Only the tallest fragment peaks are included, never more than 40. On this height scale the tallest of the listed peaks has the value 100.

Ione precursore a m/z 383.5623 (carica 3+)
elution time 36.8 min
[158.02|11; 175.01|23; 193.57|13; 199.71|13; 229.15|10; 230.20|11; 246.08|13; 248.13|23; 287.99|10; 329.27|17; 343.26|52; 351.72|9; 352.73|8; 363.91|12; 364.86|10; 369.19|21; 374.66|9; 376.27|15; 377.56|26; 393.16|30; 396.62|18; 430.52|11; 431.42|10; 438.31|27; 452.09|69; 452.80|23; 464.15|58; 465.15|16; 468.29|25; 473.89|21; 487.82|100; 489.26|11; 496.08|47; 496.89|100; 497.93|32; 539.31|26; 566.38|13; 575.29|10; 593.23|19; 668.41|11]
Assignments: 175.01 y1 +R; 246.08 y2 +A; 393.16 y3 +F; 464.15 y4 +A; 593.23 y5 +E; 193.57 b1++ +(tmt)-R; 343.26 b4++ +VAE; 452.09 b6++ +AF; 487.82 b7++ +A; 158.02 y1-NH3; 468.29 b2-NH3; 539.31 b3-NH3; 377.56 prec-H2O+++; 465.15 y4 M+1
Top candidate: (tmt)-RVAEAFAR
P(correct): 0.99
Mods: a TMT 6/10/11-plex tag on the N-terminus
Theoretical neutral mass: 1147.6665 Da
Share of listed intensity explained: 49%
Organism: Mus musculus
Neutral mass: 1147.665 Da

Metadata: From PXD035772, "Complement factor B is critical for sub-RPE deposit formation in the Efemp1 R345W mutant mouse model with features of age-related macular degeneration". Sample species: Mus musculus. Digestion was done with trypsin. MS/MS on Orbitrap Fusion Lumos, fragmentation by CID. MS2 resolution: low (0.5 m/z tolerance).